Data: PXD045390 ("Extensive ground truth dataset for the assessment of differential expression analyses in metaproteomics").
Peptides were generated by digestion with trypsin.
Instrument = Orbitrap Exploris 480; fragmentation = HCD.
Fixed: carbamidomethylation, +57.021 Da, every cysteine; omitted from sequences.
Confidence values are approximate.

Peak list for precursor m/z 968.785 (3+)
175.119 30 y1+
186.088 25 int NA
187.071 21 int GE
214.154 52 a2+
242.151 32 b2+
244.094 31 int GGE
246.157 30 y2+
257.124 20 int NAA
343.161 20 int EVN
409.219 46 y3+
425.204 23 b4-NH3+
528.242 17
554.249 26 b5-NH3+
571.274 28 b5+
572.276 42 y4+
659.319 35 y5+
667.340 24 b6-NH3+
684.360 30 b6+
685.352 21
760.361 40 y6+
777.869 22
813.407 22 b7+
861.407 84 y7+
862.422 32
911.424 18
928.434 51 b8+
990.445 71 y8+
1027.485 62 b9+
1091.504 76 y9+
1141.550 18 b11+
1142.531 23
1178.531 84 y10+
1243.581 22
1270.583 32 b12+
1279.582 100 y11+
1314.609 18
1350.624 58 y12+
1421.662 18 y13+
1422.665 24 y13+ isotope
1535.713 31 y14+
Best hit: QIAEEIEDVGGEVNAATSTETTSYYAR
Conf.: 0.99
Elemental formula: C122H190N32O50; Intensity explained: 88%; Cleavages seen: 22 of 26; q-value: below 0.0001